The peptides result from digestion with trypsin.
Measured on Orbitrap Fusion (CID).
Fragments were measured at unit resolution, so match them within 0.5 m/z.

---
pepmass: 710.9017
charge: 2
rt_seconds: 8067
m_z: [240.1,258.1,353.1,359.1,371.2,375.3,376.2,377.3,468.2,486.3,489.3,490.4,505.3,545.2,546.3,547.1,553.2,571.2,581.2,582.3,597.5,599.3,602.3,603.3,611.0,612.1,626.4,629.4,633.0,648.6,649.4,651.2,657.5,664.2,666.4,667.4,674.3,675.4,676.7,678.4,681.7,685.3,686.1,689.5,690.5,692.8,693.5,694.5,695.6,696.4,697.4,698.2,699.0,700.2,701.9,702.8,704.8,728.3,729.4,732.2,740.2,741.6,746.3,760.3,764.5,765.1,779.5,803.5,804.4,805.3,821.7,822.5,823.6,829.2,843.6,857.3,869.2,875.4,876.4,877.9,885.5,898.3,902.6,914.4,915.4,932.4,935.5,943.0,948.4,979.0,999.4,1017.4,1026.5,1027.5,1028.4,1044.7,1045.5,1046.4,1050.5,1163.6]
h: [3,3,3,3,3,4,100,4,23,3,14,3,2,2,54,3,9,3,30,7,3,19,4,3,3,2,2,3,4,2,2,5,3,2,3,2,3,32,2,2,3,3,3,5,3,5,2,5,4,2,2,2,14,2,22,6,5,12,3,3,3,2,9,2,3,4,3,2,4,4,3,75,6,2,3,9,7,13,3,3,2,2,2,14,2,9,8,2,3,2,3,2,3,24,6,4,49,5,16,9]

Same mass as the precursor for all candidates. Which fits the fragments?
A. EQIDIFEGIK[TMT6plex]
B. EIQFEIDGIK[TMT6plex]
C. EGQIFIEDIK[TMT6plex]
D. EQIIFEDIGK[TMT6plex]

Option: A; peptide: EQIDIFEGIK[TMT6plex].

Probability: 99%
Labelled peaks: 376.2 -> y1+ +K[TMT6plex]; 489.3 -> y2+ +I; 546.3 -> y3+ +G; 675.4 -> y4+ +E; 822.5 -> y5+ +F; 935.5 -> y6+ +I; 1050.5 -> y7+ +D; 1163.6 -> y8+ +I; 258.1 -> b2+ +EQ; 371.2 -> b3+ +I; 599.3 -> b5+ +DI; 746.3 -> b6+ +F; 875.4 -> b7+ +E; 932.4 -> b8+ +G; 1045.5 -> b9+ +I; 804.4 -> y5-H2O+; 240.1 -> b2-H2O+; 353.1 -> b3-H2O+; 468.2 -> b4-H2O+; 581.2 -> b5-H2O+; 728.3 -> b6-H2O+; 857.3 -> b7-H2O+; 914.4 -> b8-H2O+; 1027.5 -> b9-H2O+; 701.9 -> parent-H2O++; 377.3 -> y1+ isotope; 490.4 -> y2+ isotope; 547.1 -> y3+ isotope; 823.6 -> y5+ isotope; 876.4 -> b7+ isotope; 1046.4 -> b9+ isotope